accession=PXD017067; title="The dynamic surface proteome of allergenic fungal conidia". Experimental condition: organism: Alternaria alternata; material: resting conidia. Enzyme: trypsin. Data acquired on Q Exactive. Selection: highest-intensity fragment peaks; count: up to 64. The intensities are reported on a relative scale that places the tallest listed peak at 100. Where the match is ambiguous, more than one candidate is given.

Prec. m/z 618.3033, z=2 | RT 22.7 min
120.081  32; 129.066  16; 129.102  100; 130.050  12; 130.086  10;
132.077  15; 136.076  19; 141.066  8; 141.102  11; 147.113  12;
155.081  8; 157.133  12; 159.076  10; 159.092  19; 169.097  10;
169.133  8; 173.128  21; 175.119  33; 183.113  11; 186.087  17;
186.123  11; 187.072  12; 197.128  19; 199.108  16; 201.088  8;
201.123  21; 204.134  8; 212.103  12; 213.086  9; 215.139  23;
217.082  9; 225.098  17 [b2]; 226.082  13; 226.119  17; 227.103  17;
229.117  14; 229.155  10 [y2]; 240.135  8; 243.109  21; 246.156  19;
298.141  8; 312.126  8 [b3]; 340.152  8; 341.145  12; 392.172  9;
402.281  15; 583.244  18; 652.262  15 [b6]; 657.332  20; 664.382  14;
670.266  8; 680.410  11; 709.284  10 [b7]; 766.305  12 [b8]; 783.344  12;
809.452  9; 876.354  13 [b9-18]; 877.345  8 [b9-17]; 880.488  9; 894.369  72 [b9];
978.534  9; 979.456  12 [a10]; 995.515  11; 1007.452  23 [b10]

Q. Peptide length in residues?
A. Its length is 12 residues.

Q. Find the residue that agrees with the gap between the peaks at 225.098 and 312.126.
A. The observed gap, 87.028, agrees with the residue mass of serine (S), 87.032.

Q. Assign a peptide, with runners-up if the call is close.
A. SHSPDQGGQIIP
ID confidence: 0.99

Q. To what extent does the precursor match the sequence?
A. The m/z should be 618.3044 in theory, so the error is -1.8 ppm.

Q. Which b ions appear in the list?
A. b2, b3, b6, b7, b8, b9 and b10.